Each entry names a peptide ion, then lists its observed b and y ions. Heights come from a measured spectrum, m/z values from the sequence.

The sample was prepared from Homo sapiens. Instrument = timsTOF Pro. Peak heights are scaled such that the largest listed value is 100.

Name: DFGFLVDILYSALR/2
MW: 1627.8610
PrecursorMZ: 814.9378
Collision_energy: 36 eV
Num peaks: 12
320.124 52 b3
446.272 83 y4
467.193 76 b4
580.277 42 b5
609.336 8 y5
679.345 6 b6
722.420 100 y6
835.504 48 y7
950.531 37 y8
1049.599 47 y9
1162.683 6 y10
1366.773 38 y12

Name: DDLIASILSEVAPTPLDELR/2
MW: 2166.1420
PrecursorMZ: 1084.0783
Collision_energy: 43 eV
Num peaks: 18
344.145 85 b3
457.229 39 b4
528.266 86 b5
532.273 94 y4
615.298 39 b6
728.383 82 b7
742.409 11 y6
841.467 66 b8
843.457 40 y7
928.499 70 b9
940.510 10 y8
1011.547 73 y9
1057.541 76 b10
1110.615 46 y10
1156.610 53 b11
1227.647 100 b12
1326.690 61 y12
1425.747 86 b14

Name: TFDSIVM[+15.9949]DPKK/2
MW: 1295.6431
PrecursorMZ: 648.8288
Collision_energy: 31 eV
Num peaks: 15
249.123 100 b2
364.150 77 b3
372.261 77 y3
451.182 7 b4
487.287 79 y4
564.266 30 b5
634.323 48 y5
663.335 56 b6
733.391 70 y6
846.475 52 y7
925.397 43 b8
933.507 88 y8
1022.450 64 b9
1048.534 39 y9
1195.603 43 y10

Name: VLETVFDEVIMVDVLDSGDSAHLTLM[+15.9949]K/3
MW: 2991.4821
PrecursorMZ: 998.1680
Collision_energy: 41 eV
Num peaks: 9
542.318 48 b5
689.387 100 b6
804.414 48 b7
933.456 52 b8
1030.524 60 y19²⁺
1152.558 55 y21²⁺
1226.093 63 y22²⁺
1375.718 32 b12
1403.683 79 y13